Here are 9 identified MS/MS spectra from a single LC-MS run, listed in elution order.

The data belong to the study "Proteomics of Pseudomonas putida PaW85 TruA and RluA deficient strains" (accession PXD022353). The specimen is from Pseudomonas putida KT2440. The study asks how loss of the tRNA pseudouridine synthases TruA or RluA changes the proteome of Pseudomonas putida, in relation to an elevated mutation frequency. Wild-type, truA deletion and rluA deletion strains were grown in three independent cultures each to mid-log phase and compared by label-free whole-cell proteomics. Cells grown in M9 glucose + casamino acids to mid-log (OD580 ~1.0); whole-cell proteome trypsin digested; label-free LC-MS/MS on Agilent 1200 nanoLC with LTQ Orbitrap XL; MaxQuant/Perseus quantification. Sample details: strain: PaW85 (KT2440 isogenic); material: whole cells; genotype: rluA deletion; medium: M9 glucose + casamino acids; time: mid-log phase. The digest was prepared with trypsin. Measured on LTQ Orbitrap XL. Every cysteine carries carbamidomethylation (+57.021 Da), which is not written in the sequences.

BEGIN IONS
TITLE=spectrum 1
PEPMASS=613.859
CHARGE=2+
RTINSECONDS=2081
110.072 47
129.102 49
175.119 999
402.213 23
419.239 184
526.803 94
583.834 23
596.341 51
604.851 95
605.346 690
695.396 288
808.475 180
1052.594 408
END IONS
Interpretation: VYRLPASHKR
Certainty: very likely
Cleavages seen: 3 of 9
Annotation: 175.119 is y(1) | 695.396 is y(6) | 808.475 is y(7) | 419.239 is b(3) | 1052.594 is b(9) | 526.803 is b(9) 2+ | 402.213 is b(3)-NH3 | 604.851 is parent-H2O 2+ | 605.346 is parent-NH3 2+ | 110.072 is Imm-H

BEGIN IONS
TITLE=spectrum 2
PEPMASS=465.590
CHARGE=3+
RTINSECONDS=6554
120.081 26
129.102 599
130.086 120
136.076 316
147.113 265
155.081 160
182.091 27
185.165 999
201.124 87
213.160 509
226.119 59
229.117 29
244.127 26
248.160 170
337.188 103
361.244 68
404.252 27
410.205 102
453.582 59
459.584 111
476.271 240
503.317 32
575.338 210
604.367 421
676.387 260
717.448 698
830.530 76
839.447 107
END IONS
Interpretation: QALDKYTVDLTK
Certainty: near certain
Cleavages seen: 7 of 11
Annotation: 147.113 is y(1) | 248.160 is y(2) | 361.244 is y(3) | 476.271 is y(4) | 575.338 is y(5) | 676.387 is y(6) | 839.447 is y(7) | 129.102 is y(1)-H2O | 130.086 is y(1)-NH3 | 182.091 is b(2)-H2O | 410.205 is b(4)-H2O | 459.584 is parent-H2O 3+ | 136.076 is Imm-Y
Apparently also in the isolation window: VLITVSAVK, charge 2, m/z 465.31; its peaks: 213.160 is b(2) | 404.252 is y(4) | 503.317 is y(5) | 604.367 is y(6) | 717.448 is y(7) | 830.530 is y(8)

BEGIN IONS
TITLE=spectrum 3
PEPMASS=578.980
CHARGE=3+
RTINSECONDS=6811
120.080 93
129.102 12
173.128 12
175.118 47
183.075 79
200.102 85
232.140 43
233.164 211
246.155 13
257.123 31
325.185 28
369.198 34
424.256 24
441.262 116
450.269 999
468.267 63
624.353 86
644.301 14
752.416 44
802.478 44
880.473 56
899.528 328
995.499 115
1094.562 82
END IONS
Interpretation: AQGALTVVDGAQGVVHGR
Certainty: near certain
Cleavages seen: 11 of 17
Annotation: 175.118 is y(1) | 232.140 is y(2) | 369.198 is y(3) | 468.267 is y(4) | 624.353 is y(6) | 752.416 is y(7) | 880.473 is y(9) | 995.499 is y(10) | 1094.562 is y(11) | 200.102 is b(2) | 257.123 is b(3) | 183.075 is b(2)-NH3

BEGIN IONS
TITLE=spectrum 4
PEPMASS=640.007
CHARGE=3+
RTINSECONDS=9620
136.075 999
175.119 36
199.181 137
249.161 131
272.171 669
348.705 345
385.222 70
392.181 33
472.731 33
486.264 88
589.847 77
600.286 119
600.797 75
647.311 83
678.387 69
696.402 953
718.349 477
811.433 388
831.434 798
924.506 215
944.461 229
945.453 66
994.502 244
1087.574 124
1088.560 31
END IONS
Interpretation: KANFADAIYLDPLTHTK
Certainty: near certain
Cleavages seen: 8 of 16
Annotation: 385.222 is y(3) | 486.264 is y(4) | 696.402 is y(6) | 348.705 is y(6) 2+ | 811.433 is y(7) | 924.506 is y(8) | 1087.574 is y(9) | 647.311 is b(6) | 718.349 is b(7) | 831.434 is b(8) | 994.502 is b(9) | 678.387 is y(6)-H2O | 392.181 is internal-YLD | 136.075 is Imm-Y

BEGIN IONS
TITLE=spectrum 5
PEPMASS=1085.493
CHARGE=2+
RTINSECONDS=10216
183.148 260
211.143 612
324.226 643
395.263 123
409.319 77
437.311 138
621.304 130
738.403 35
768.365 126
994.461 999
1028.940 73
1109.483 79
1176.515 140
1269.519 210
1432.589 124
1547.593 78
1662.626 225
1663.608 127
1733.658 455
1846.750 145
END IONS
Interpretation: IPIIADDYCDPEFGTGCVK
Certainty: near certain
Cleavages seen: 12 of 18
Annotation: 621.304 is y(6) | 768.365 is y(7) | 994.461 is y(9) | 1109.483 is y(10) | 1269.519 is y(11) | 1432.589 is y(12) | 1547.593 is y(13) | 1662.626 is y(14) | 1733.658 is y(15) | 1846.750 is y(16) | 1028.940 is y(18) 2+ | 211.143 is b(2) | 324.226 is b(3) | 437.311 is b(4) | 738.403 is b(7) | 1176.515 is b(10) | 183.148 is a(2) | 395.263 is internal-PIIA

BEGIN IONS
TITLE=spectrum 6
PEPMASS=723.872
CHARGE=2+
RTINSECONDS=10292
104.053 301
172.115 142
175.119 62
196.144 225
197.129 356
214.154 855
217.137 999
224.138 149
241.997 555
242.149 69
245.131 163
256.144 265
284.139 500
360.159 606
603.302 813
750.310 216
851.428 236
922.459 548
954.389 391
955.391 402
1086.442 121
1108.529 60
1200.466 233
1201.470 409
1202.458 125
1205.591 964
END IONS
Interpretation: QLPWAEFSGGQVK
Certainty: very likely
Cleavages seen: 4 of 12
Annotation: 851.428 is y(8) | 922.459 is y(9) | 1108.529 is y(10) | 1205.591 is y(11) | 603.302 is y(11) 2+ | 242.149 is b(2) | 224.138 is b(2)-H2O | 214.154 is a(2)

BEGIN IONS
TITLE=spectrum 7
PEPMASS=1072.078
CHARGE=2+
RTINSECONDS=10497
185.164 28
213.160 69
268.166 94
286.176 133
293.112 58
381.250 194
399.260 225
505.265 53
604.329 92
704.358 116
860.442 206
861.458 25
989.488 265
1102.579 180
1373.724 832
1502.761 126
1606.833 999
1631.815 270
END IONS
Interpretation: ALTLIEEPSSGSLQIAGTEVK
Certainty: very likely
Cleavages seen: 6 of 20
Annotation: 604.329 is y(6) | 1373.724 is y(14) | 1502.761 is y(15) | 1631.815 is y(16) | 286.176 is b(3) | 399.260 is b(4) | 268.166 is b(3)-H2O | 381.250 is b(4)-H2O

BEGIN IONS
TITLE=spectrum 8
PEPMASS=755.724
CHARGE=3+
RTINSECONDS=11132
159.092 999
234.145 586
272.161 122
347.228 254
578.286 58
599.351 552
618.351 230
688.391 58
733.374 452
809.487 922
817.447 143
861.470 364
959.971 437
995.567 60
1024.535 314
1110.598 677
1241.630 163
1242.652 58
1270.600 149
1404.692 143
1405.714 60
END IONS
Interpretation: LRELSPLWDMYKDGVDISK
Certainty: near certain
Cleavages seen: 10 of 18
Annotation: 234.145 is y(2) | 347.228 is y(3) | 618.351 is y(6) | 733.374 is y(7) | 861.470 is y(8) | 1024.535 is y(9) | 578.286 is y(10) 2+ | 1270.600 is y(11) | 599.351 is b(5) | 809.487 is b(7) | 995.567 is b(8) | 1110.598 is b(9) | 1241.630 is b(10) | 1404.692 is b(11) | 959.971 is b(16) 2+ | 272.161 is y(5)-H2O 2+ | 159.092 is Imm-W

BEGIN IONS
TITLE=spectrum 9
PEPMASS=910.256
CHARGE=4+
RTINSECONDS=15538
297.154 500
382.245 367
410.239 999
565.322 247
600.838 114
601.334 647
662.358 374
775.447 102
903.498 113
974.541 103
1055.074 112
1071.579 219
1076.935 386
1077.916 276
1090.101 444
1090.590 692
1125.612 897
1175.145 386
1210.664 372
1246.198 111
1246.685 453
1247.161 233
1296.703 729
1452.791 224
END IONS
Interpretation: APQIPVVQNVTAAVAADLDALKHDLLAQLYQPVR
Certainty: very likely
Cleavages seen: 14 of 33
Annotation: 662.358 is y(5) | 775.447 is y(6) | 903.498 is y(7) | 974.541 is y(8) | 1452.791 is y(12) | 565.322 is y(14) 3+ | 1090.101 is y(19) 2+ | 1125.612 is y(20) 2+ | 1175.145 is y(21) 2+ | 1210.664 is y(22) 2+ | 1246.198 is y(23) 2+ | 1296.703 is y(24) 2+ | 1076.935 is y(30) 3+ | 297.154 is b(3) | 410.239 is b(4) | 382.245 is a(4)